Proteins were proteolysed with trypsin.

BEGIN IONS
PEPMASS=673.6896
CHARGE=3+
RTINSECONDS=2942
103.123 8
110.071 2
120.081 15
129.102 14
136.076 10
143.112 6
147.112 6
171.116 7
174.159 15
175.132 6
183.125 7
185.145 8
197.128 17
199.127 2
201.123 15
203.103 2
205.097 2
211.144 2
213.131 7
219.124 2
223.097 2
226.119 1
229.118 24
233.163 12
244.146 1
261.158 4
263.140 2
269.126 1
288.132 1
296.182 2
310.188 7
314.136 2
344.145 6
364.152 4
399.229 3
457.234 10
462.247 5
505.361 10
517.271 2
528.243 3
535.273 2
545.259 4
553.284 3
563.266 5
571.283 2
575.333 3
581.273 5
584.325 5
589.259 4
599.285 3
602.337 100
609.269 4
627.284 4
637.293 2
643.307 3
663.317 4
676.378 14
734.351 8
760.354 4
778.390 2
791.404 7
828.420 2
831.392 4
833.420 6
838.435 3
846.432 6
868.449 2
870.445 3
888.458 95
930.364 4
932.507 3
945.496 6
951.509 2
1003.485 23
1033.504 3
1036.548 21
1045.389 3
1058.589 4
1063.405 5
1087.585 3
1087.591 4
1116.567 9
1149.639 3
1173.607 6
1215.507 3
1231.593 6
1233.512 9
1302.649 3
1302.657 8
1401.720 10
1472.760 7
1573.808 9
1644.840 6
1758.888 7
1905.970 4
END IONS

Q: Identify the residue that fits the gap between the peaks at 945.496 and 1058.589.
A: The separation is 113.093, consistent with leucine or isoleucine (L/I) at residue mass 113.084.

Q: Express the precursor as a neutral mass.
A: A neutral mass of 2018.047 Da follows from (m/z − 1.00728) × 3.

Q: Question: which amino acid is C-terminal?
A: Lysine, symbol K.

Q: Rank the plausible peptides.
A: LFNATAVEDLVTRPTEDK (0.90)

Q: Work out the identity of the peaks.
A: 147.112 y1, 945.496 y8, 1058.589 y9, 1302.657 y11, 1401.720 y12, 1472.760 y13, 1573.808 y14, 1644.840 y15, 1758.888 y16, 1905.970 y17, 261.158 b2, 846.432 b8, 1173.607 b11, 129.102 y1-H2O, 643.307 y11-NH3^2, 778.390 y14-H2O^2, 828.420 b8-H2O, 870.445 b16-H2O^2, 233.163 a2, 120.081 immonium F